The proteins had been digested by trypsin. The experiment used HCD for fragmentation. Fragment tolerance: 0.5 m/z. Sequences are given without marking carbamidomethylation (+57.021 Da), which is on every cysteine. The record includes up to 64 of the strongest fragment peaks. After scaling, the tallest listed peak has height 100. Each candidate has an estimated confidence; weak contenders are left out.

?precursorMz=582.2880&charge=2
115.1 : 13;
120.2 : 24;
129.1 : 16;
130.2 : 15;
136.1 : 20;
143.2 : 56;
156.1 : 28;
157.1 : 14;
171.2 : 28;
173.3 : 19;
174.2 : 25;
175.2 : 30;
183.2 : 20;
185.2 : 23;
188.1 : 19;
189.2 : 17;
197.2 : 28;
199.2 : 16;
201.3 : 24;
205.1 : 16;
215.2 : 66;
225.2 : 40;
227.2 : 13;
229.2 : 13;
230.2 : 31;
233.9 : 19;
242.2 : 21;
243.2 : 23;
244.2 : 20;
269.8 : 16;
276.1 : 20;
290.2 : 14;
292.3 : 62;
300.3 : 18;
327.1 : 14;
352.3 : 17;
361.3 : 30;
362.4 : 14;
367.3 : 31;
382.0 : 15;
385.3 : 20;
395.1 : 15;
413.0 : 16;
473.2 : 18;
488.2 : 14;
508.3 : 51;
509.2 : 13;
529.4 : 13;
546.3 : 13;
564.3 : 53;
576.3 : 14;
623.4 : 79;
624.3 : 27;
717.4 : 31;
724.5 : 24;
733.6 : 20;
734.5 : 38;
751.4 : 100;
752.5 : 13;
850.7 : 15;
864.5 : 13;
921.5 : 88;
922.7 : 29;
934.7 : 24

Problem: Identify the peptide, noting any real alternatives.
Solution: ELGLQDFADR (confidence 0.99)

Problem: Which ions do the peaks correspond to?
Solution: immonium F at 120.2 | y1 at 175.2 | a2 at 215.2 | b2-H2O at 225.2 | b2 at 243.2 | y2 at 290.2 | b3 at 300.3 | y3 at 361.3 | a4 at 385.3 | y4 at 508.3 | y4 13C at 509.2 | y5 at 623.4 | y5 13C at 624.3 | y6 at 751.4 | y6 13C at 752.5 | y7 at 864.5 | y8 at 921.5 | y8 13C at 922.7

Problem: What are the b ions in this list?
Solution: b2 and b3.